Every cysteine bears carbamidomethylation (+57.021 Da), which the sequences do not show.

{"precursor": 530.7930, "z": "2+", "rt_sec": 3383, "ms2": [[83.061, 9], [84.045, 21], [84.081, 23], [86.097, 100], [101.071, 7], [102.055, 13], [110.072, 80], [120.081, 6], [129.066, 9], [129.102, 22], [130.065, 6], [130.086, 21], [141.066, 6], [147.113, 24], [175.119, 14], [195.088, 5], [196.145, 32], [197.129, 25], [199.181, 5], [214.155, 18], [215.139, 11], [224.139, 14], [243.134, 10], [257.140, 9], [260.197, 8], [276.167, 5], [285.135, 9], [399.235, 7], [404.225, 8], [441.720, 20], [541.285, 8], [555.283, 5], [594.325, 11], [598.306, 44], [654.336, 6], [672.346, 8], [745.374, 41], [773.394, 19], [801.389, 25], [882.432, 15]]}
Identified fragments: 86.097 Imm-L/I, 801.389 b6, 147.113 y1, 84.081 Imm-K-NH3, 129.102 y1-H2O, 130.086 y1-NH3, 84.045 Imm-E-H2O, 773.394 a6, 102.055 Imm-E, 260.197 y2, 672.346 b5, 399.235 b3, 654.336 b5-H2O
Rank 1: RIEWSEIK, 0.99
Formula: C48H77N13O14
Calculated mass: 1059.5713 Da
Bonds covered: 4 of 7
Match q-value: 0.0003
Protein match: Ribonuclease J 2 (rnj2, Q99UJ7)
Position in protein: 522-529
Taxon: Staphylococcus aureus
Stretches of unproven order: R1-E3, W4-S5

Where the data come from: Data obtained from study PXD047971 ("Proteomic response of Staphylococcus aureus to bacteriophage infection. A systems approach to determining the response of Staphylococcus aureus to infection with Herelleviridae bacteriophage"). The sample under study is from Staphylococcus aureus. Conditions of this sample: strain: SA191REV (sequence type 239); material: cells; medium: LB. The enzyme used for digestion was trypsin. These spectra were measured on Q Exactive HF.